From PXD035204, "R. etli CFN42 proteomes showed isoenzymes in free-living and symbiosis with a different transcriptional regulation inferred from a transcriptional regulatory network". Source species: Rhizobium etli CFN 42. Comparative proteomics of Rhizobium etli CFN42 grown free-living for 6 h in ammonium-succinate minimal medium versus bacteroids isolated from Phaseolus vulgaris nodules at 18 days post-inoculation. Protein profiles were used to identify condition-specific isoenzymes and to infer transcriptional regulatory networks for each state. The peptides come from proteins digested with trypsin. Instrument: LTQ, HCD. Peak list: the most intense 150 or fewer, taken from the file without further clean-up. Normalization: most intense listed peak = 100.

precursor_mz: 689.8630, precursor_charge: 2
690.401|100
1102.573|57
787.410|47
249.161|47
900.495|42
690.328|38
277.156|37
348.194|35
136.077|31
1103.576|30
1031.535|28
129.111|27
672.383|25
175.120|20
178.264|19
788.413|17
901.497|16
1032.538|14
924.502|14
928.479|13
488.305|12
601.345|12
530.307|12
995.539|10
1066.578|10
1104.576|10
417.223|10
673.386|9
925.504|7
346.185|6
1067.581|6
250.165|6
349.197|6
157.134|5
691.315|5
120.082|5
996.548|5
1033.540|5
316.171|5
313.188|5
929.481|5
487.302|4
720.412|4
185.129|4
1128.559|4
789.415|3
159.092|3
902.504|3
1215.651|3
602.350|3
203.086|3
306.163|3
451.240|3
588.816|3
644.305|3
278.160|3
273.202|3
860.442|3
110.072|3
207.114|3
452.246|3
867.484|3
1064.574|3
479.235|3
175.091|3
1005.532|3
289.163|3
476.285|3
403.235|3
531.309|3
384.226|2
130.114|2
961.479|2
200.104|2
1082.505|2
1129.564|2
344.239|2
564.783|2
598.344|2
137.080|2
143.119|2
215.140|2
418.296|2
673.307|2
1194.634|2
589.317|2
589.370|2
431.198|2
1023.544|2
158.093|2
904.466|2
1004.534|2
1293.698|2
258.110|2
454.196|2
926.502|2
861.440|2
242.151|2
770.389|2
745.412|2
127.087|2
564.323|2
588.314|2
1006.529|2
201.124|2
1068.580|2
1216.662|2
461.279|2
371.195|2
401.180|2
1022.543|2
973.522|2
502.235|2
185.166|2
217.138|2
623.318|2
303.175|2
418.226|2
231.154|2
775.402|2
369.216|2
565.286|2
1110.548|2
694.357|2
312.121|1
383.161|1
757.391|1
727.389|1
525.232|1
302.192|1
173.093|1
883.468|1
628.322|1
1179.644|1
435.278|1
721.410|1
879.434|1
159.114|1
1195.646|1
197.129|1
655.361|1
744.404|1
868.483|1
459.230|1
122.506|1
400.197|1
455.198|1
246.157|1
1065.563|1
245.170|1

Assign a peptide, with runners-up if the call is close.
YLAMLDAALAGNR
Conf.: 0.99

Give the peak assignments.
175.120 -> y1 | 289.163 -> y2 | 346.185 -> y3 | 417.223 -> y4 | 530.307 -> y5 | 601.345 -> y6 | 672.383 -> y7 | 787.410 -> y8 | 900.495 -> y9 | 1031.535 -> y10 | 1102.573 -> y11 | 1215.651 -> y12 | 277.156 -> b2 | 348.194 -> b3 | 479.235 -> b4 | 158.093 -> y1-NH3 | 400.197 -> y4-NH3 | 655.361 -> y7-NH3 | 770.389 -> y8-NH3 | 883.468 -> y9-NH3 | 249.161 -> a2 | 451.240 -> a4 | 157.134 -> internal LA-CO | 175.091 -> internal AM-CO | 185.129 -> internal LA | 203.086 -> internal AM | 242.151 -> internal LAG | 258.110 -> internal DAA | 313.188 -> internal ALAG | 316.171 -> internal LAM | 371.195 -> internal LDAA | 431.198 -> internal AMLD | 136.077 -> imm(Y) | 137.080 -> imm(Y) M+1 | 250.165 -> a2 M+1 | 278.160 -> b2 M+1 | 349.197 -> b3 M+1 | 418.226 -> y4 M+1 | 531.309 -> y5 M+1 | 602.350 -> y6 M+1 | 673.386 -> y7 M+1 | 788.413 -> y8 M+1 | 789.415 -> y8 M+2 | 901.497 -> y9 M+1 | 902.504 -> y9 M+2 | 1032.538 -> y10 M+1 | 1033.540 -> y10 M+2 | 1103.576 -> y11 M+1 | 1104.576 -> y11 M+2 | 1216.662 -> y12 M+1